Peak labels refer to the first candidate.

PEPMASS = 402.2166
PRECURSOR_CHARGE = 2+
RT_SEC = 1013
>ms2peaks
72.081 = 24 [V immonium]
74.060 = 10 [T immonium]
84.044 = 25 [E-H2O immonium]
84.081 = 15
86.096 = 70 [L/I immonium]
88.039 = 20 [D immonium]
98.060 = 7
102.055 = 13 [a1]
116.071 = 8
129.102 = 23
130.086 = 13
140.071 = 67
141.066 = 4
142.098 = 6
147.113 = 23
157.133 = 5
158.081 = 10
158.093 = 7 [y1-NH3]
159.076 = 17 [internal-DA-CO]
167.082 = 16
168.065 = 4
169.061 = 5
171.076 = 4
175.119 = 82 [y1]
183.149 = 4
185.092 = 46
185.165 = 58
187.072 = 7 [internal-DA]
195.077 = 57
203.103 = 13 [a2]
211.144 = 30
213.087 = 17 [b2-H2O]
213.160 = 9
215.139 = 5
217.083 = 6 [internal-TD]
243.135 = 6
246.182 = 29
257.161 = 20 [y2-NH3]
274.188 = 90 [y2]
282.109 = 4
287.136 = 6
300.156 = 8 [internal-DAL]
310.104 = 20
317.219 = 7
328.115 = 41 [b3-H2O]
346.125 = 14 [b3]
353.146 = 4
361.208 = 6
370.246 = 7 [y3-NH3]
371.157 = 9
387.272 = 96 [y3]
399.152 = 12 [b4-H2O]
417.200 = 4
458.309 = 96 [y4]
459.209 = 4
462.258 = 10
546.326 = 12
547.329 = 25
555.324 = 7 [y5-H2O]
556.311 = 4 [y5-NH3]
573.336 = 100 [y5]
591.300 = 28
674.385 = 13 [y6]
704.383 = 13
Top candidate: ETDALVR
Confidence in the match: secure, 99%
Error: +0.2 ppm
Intensity explained: 57%
Cleavages seen: 6 of 6
Species: Pisum sativum
Apparently also in the isolation window: VIETDVK (2+, m/z 402.23): y1 147.113, b2 213.160, y2 246.182, y3 361.208, y4 462.258, y5 591.300, y6 704.383

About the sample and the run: Sample from Lathyrus oleraceus. Sample details: material: chloroplast membrane fraction; extract: sucrose gradient membrane fraction, in-gel tryptic digest. Protease used: trypsin. Tandem mass spectra were obtained on Orbitrap Eclipse.